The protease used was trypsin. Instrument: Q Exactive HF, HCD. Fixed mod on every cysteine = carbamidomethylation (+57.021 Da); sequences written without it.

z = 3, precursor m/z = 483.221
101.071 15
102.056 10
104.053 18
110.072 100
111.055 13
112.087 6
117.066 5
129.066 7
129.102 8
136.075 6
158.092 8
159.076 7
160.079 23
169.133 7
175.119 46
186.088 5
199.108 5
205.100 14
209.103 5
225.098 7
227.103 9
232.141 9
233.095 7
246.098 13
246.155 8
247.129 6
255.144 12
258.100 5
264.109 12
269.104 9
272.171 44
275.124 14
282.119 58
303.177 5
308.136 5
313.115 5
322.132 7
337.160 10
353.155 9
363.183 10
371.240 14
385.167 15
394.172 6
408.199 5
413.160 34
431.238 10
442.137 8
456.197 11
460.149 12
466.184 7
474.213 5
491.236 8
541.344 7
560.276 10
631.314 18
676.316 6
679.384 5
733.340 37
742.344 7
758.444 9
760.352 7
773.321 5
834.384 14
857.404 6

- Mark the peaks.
  Q immonium at 101.07 | a1 at 102.06 | M immonium at 104.05 | R-NH3 immonium at 112.09 | y1-NH3 at 158.09 | y1 at 175.12 | y2 at 303.18 | b3-H2O at 313.12 | y3 at 431.24 | b4-H2O at 460.15 | y4 at 560.28 | y5 at 631.31 | y6-H2O at 742.34 | y6 at 760.35 | y7 at 857.40

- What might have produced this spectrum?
  - ENSM(ox)LPEAEQQR [secure]